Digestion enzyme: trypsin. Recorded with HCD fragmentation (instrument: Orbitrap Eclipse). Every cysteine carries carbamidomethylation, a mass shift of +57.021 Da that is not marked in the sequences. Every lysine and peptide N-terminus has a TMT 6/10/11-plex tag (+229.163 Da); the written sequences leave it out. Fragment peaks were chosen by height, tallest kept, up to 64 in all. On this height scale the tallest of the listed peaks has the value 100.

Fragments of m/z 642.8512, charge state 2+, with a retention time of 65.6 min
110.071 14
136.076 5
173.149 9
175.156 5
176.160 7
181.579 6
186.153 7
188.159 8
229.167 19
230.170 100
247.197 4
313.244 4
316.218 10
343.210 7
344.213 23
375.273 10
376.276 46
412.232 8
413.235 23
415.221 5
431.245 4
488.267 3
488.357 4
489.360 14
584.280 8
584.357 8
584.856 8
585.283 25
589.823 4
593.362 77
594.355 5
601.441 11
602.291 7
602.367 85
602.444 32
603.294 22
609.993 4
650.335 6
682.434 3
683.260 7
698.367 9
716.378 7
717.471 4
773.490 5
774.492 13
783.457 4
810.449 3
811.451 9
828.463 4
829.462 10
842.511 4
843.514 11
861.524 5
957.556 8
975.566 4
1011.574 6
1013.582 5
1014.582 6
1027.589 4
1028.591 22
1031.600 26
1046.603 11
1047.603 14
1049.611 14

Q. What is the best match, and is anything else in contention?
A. NS[+79.9663]GDLLK
How sure: confident, 99%

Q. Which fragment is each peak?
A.
- cleaved tag, 230.17
- a1, 316.22
- b1, 344.21
- y1, 376.28
- b2-H3PO4, 413.24
- y2, 489.36
- b4-H3PO4, 585.28
- y3, 602.44
- b4, 683.26
- b5-H3PO4, 698.37
- y4, 717.47
- y5, 774.49
- b6-H3PO4, 811.45
- y6-H3PO4, 843.51

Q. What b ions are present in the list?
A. b1 and b4.

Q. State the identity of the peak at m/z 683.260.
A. Assignment for m/z 683.260: b4, i.e. the first 4 residues (NSGD), charge 1+.